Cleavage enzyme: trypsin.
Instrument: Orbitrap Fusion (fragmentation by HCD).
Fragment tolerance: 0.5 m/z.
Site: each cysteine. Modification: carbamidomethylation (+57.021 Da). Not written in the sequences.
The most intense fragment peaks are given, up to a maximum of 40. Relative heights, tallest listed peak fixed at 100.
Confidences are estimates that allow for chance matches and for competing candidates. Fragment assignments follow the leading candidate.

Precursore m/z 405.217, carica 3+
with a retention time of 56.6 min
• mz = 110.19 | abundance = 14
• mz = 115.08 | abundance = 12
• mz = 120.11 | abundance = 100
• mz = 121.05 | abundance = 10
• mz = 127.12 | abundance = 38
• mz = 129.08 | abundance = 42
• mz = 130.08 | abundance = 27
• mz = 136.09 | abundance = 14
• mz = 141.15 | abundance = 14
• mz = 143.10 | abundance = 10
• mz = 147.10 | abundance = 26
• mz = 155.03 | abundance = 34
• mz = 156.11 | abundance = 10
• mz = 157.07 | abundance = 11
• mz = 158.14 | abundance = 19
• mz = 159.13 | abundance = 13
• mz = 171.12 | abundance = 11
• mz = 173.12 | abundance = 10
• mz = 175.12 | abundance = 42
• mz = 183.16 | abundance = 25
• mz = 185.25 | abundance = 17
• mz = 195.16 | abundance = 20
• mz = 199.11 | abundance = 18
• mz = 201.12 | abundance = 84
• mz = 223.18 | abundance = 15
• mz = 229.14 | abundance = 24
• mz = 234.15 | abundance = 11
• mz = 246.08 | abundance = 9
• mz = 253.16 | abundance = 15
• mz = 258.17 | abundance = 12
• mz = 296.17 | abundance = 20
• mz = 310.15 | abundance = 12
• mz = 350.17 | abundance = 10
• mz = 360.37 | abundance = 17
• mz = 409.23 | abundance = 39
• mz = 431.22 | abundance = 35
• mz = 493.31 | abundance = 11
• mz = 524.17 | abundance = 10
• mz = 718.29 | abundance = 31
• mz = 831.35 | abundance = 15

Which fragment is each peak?
110.19 is imm H, 120.11 is imm F, 158.14 is y1-17, 175.12 is y1, 195.16 is b2, 296.17 is b3, 409.23 is b4, 431.22 is y4

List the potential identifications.
HGTLFNIAQGR (0.98)

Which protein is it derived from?
cGMP-dependent protein kinase (AB1Y20_004372, A0AB34IWC7), residues 375 to 385.